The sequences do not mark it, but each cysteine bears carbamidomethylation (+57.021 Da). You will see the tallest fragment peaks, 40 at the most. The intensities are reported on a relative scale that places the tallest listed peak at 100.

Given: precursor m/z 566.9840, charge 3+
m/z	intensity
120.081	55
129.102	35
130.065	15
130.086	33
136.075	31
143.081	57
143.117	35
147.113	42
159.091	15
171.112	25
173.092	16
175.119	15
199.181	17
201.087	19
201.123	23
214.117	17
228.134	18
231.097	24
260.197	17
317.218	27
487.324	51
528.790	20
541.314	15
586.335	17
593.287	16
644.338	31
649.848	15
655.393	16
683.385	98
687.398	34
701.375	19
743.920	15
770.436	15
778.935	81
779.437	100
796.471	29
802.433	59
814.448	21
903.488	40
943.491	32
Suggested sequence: AAALRAEITDAEGLGLK (confidence 99%)
Modified residues: none
Explained intensity: 69%
Backbone bonds with an ion: 11 of 16
Protein: Dynactin subunit 1 (Dctn1, O08788)
Precursor neutral mass: 1697.930 Da
Stretches of unproven order: L4-E7, A11-E12, G13-L14
Peaks accounted for:
- 147.11: y1
- 260.20: y2
- 317.22: y3
- 487.32: y5
- 687.40: y7
- 802.43: y8
- 903.49: y9
- 778.94: y15^2+
- 814.45: y16^2+
- 143.08: b2
- 214.12: b3
- 683.39: b7
- 796.47: b8
- 129.10: y1-H2O
- 130.09: y1-NH3
- 770.44: y15-NH3^2+
- 779.44: b8-NH3
- 143.12: int. GL-CO
- 171.11: int. GL
- 173.09: int. AE-CO
- 201.09: int. AE
- 228.13: int. GLG

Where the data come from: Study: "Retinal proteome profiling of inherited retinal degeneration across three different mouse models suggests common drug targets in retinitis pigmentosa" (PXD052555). The sample derives from Mus musculus. Sample conditions: material: retina; genotype: wild type; health: healthy; time: postnatal day 38; setting: dark rearing to postnatal day 28, then cyclic light rearing for 9 days; sex: female. The protease used was trypsin. Fragmentation by HCD; spectra measured on Q Exactive.